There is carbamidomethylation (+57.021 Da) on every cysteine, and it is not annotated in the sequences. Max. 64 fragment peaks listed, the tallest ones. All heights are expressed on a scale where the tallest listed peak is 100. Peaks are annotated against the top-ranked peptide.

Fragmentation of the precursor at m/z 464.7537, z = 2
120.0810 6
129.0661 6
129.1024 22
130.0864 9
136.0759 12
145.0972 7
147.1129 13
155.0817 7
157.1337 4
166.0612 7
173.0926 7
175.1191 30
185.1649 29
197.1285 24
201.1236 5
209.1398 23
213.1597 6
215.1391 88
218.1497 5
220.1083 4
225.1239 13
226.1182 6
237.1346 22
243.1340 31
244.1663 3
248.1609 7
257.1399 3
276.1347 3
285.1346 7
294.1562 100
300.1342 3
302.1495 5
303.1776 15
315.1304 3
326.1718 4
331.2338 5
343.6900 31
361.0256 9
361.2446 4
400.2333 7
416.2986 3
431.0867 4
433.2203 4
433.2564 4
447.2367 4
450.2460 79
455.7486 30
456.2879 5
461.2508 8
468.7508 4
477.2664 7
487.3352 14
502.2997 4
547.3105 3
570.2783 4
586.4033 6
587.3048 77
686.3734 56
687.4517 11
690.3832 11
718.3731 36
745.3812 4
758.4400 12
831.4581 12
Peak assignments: [(175.1191, "y1"), (303.1776, "y2"), (450.2460, "y3"), (587.3048, "y4"), (294.1562, "y4++"), (686.3734, "y5"), (343.6900, "y5++"), (400.2333, "y6++"), (243.1340, "b2"), (433.2203, "y3-NH3"), (570.2783, "y4-NH3"), (225.1239, "b2-H2O"), (461.2508, "b4-H2O"), (215.1391, "a2"), (455.7486, "parent-H2O++"), (185.1649, "int IV-CO"), (209.1398, "int VH-CO"), (213.1597, "int IV"), (237.1346, "int VH"), (257.1399, "int HF-CO"), (276.1347, "int FQ"), (285.1346, "int HF"), (120.0810, "imm. F")]
Candidates, best first: {"EIVHFQR": "99%"}
Modifications: none
Elemental formula: C42H65N13O11
Monoisotopic mass: 927.4926 Da
Share of listed intensity explained: 67%
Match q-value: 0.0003
Measured neutral mass: 927.493 Da
Order not fixed by the main ion series: none

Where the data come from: Sample details: organism: human gut microbiota; material: fecal microbes (stool). Proteins were proteolysed with trypsin. Which instrument and fragmentation? Orbitrap Fusion and HCD.